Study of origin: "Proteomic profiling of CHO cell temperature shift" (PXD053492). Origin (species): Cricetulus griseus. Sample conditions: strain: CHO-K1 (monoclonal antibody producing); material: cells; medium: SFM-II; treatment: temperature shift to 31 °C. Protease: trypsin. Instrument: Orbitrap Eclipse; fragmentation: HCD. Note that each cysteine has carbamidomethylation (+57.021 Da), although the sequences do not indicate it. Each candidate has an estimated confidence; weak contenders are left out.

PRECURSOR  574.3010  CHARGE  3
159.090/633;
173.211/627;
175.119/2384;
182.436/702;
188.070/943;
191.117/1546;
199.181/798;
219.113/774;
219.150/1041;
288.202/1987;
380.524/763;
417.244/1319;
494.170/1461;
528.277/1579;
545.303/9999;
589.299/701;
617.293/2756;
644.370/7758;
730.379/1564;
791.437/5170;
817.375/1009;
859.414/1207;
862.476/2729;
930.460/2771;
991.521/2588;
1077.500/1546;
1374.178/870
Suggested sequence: MKEDIIEAFVQELR 0.99
Molecular formula: C76H125N19O24S | Mass error: -3.1 ppm | Cleavages seen: 9 of 13 | Measured neutral mass: 1719.881 Da
Ions assigned: 175.119 is y1 | 288.202 is y2 | 417.244 is y3 | 545.303 is y4 | 644.370 is y5 | 791.437 is y6 | 862.476 is y7 | 991.521 is y8 | 617.293 is b5 | 730.379 is b6 | 859.414 is b7 | 930.460 is b8 | 528.277 is y4-NH3 | 589.299 is a5 | 191.117 is int AF-CO | 219.113 is int AF